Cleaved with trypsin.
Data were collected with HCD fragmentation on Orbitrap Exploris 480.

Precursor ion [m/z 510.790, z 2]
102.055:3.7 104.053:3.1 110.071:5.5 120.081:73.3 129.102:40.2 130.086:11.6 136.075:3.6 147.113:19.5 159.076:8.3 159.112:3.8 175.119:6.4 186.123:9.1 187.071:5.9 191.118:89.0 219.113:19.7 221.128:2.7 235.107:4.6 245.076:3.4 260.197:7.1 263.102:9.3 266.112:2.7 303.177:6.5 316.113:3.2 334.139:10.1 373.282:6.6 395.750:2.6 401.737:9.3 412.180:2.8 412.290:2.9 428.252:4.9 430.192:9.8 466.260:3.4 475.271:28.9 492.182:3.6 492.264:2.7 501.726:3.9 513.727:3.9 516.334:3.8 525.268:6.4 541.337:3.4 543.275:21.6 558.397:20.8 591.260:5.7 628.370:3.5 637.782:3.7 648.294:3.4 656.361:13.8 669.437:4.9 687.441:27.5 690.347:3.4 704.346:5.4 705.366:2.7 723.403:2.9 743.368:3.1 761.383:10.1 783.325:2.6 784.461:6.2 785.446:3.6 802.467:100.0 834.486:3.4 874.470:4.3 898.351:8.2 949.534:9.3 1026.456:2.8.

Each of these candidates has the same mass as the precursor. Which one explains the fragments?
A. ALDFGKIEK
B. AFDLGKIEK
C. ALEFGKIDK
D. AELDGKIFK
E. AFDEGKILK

AFDEGKILK, labeled E. b and y ion matches: 4 for A, 9 for B, 4 for C, 4 for D and 14 for E.

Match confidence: confident, 99%
Assigned peaks:
m/z 147.113: y1
m/z 260.197: y2
m/z 373.282: y3
m/z 558.397: y5
m/z 687.441: y6
m/z 802.467: y7
m/z 401.737: y7(2+)
m/z 949.534: y8
m/z 475.271: y8(2+)
m/z 219.113: b2
m/z 334.139: b3
m/z 648.294: b6
m/z 761.383: b7
m/z 874.470: b8
m/z 129.102: y1-H2O
m/z 130.086: y1-NH3
m/z 784.461: y7-H2O
m/z 785.446: y7-NH3
m/z 743.368: b7-H2O
m/z 191.118: a2
m/z 159.076: internal-EG-CO
m/z 186.123: internal-GK
m/z 187.071: internal-EG
m/z 235.107: internal-FD-CO
m/z 245.076: internal-DE
m/z 263.102: internal-FD
m/z 412.290: internal-GKIL
m/z 428.252: internal-EGKI
m/z 430.192: internal-DEGK
m/z 102.055: immonium E
m/z 120.081: immonium F